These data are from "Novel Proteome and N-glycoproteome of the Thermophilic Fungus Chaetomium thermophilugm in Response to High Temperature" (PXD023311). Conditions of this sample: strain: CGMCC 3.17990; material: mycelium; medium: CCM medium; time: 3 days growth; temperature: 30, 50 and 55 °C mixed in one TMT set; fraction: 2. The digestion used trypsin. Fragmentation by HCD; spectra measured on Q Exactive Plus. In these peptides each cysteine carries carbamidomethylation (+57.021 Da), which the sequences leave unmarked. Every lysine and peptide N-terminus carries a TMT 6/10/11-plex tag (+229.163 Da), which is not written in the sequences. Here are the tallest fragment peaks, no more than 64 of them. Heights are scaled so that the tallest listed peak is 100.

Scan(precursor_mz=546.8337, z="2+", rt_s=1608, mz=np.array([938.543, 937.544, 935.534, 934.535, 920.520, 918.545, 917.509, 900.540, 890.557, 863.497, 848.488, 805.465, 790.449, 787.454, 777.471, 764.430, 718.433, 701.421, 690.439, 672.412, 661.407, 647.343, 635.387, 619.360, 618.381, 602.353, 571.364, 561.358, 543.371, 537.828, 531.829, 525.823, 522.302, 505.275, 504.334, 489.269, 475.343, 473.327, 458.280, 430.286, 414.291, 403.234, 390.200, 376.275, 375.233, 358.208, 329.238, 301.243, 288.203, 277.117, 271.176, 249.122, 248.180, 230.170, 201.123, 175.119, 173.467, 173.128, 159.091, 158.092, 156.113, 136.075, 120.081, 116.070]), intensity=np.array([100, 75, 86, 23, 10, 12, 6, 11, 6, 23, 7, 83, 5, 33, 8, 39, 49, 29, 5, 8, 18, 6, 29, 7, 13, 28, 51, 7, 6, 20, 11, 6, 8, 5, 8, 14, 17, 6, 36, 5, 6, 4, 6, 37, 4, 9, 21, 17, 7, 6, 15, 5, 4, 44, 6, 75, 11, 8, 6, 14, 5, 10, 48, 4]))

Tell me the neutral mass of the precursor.
From (m/z − 1.00728) × 2 we get 1091.653 Da.

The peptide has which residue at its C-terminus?
Arginine, i.e. R.

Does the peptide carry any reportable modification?
Modifications to report: none.

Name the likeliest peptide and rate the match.
VEIFSIR - firm

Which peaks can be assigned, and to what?
- 805.465: b(5)
- 175.119: y(1)
- 571.364: b(3)
- 718.433: b(4)
- 120.081: Imm-F
- 230.170: whole tag
- 764.430: y(6)
- 458.280: b(2)
- 787.454: b(5)-H2O
- 635.387: y(5)
- 329.238: b(1)
- 537.828: precursor-H2O^2+
- 301.243: a(1)
- 271.176: y(2)-NH3
- 158.092: y(1)-NH3
- 918.545: b(6)
- 900.540: b(6)-H2O
- 358.208: y(3)-NH3
- 522.302: y(4)
- 777.471: a(5)
- 173.128: internal-SI-CO
- 288.203: y(2)
- 890.557: a(6)
- 543.371: a(3)
- 390.200: internal-EIF
- 201.123: internal-SI
- 430.286: a(2)
- 505.275: y(4)-NH3
- 690.439: a(4)
- 375.233: y(3)

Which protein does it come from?
U3 small nucleolar RNA-associated protein 15 C-terminal domain-containing protein (CTHT_0063870, G0SEI5, Chaetomium thermophilum), residues 81 to 87.

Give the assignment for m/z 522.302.
It is y(4) at m/z 522.302: the last 4 residues (FSIR), charge 1+.

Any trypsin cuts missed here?
No missed cleavages.